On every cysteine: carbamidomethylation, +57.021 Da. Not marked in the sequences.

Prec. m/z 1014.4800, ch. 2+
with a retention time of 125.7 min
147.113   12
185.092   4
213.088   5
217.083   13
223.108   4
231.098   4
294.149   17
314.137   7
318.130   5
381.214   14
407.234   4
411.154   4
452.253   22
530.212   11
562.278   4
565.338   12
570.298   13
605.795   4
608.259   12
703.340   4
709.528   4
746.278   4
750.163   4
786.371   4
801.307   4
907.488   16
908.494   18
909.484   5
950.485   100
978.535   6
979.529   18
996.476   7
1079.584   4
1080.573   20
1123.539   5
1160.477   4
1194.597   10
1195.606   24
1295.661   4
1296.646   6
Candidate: [Carbamyl]-SRETTDTDTADQVIASFK
Reliability: very high
Molecular formula: C83H134N24O35; Share of listed intensity explained: 28%; Backbone bonds with an ion: 9 of 17; From protein: Alpha-actinin-4 (ACTN4, O43707); Position in protein: 836-853; Species: Homo sapiens; Measured neutral mass: 2026.945 Da
Fragment ions:
147.113,y1
381.214,y3
452.253,y4
565.338,y5
907.488,y8
978.535,y9
1079.584,y10
1194.597,y11
1295.661,y12
318.130,internal-TTD
908.494,y8 13C

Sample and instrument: Taxonomy: Homo sapiens. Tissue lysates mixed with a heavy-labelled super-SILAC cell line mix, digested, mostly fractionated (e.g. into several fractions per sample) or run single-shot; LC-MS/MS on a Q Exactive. The sample: material: cell line. The peptide ions were fragmented by HCD.